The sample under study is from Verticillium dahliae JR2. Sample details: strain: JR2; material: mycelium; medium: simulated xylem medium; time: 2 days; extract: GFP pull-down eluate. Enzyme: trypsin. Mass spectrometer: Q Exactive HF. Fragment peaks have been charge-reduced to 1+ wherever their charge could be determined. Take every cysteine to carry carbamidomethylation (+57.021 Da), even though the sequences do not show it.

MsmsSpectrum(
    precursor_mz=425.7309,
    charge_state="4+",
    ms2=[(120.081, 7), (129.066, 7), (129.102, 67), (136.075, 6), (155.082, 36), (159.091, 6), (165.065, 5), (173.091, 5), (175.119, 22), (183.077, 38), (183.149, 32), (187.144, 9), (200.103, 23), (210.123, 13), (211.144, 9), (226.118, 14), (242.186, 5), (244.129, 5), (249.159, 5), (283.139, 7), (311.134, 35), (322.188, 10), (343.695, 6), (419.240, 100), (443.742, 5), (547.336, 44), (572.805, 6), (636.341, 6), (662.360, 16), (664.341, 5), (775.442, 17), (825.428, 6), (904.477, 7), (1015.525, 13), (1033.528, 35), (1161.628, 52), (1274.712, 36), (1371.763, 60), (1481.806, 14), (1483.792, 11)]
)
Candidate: EAQPLKEELDKPFR
Estimated confidence: 0.99
Other contenders: none
Mods: none | Elemental formula: C76H122N20O24 | Monoisotopic mass: 1698.8941 Da | Explained intensity: 78% | Neutral mass: 1698.894 Da | Stretches of unproven order: E1-Q3
Identified fragments:
  120.081 immonium F
  173.091 a2
  175.119 y1
  183.077 b2-H2O
  183.149 int(PL-CO)
  200.103 int(AQ)
  210.123 y3 2+
  211.144 int(PL)
  226.118 int(QP)
  242.186 int(LK)
  244.129 int(DK)
  311.134 b3-H2O
  322.188 y2
  343.695 y11 4+
  419.240 y3
  443.742 y7-H2O 2+
  547.336 y4
  572.805 y9-NH3 2+
  662.360 y5
  775.442 y6
  904.477 y7
  1015.525 y8-H2O
  1033.528 y8
  1161.628 y9
  1274.712 y10
  1371.763 y11
  1481.806 y12-H2O